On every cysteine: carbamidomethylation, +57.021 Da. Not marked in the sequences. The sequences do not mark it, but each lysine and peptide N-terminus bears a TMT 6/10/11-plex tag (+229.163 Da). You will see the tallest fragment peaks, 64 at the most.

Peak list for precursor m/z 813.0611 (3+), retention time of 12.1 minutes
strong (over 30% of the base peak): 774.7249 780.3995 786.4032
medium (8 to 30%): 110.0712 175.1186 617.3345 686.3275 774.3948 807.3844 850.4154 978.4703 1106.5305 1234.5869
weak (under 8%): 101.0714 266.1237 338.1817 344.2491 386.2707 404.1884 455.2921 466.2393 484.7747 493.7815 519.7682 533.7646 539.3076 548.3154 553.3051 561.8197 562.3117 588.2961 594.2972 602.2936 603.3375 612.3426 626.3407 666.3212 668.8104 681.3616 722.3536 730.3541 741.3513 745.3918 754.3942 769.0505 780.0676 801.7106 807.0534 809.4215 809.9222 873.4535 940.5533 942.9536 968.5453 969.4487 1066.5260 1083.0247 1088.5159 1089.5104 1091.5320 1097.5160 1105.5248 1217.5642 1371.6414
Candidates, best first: {"RS[Phospho]GQSLQHQQQQQQQYR": 0.75, "RSGQS[Phospho]LQHQQQQQQQYR": 0.25}
Too few site-determining ions to place the modification firmly.
Ions assigned under the best match: 101.0714 [imm Q] | 110.0712 [imm H] | 175.1186 [y1] | 266.1237 [int QH] | 338.1817 [y2] | 386.2707 [b1] | 404.1884 [b5-H2O(2+)] | 455.2921 [b2-H3PO4] | 466.2393 [y3] | 484.7747 [b7-H3PO4(2+)] | 533.7646 [b7(2+)] | 553.3051 [b8-H3PO4(2+)] | 594.2972 [y4] | 602.2936 [b8(2+)] | 617.3345 [b9-H3PO4(2+)] | 666.3212 [b9(2+)] | 681.3616 [b10-H3PO4(2+)] | 686.3275 [y10(2+)] | 722.3536 [y5] | 730.3541 [b10(2+)] | 745.3918 [b11-H3PO4(2+)] | 780.3995 [precursor-H3PO4(3+)] | 807.0534 [precursor-H2O(3+)] | 807.3844 [precursor-NH3(3+)] | 809.4215 [b12-H3PO4(2+)] | 809.9222 [b12-H3PO4(2+) isotope] | 850.4154 [y6] | 873.4535 [b13-H3PO4(2+)] | 942.9536 [y15(2+)] | 968.5453 [b7-H3PO4] | 978.4703 [y7] | 1066.5260 [b7] | 1089.5104 [y8-NH3] | 1106.5305 [y8] | 1217.5642 [y9-NH3] | 1234.5869 [y9] | 1371.6414 [y10]

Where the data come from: The sample is from Danio rerio. The protein sample was treated with trypsin for digestion. The mass spectrometer used was Q Exactive Plus, with HCD as the fragmentation method.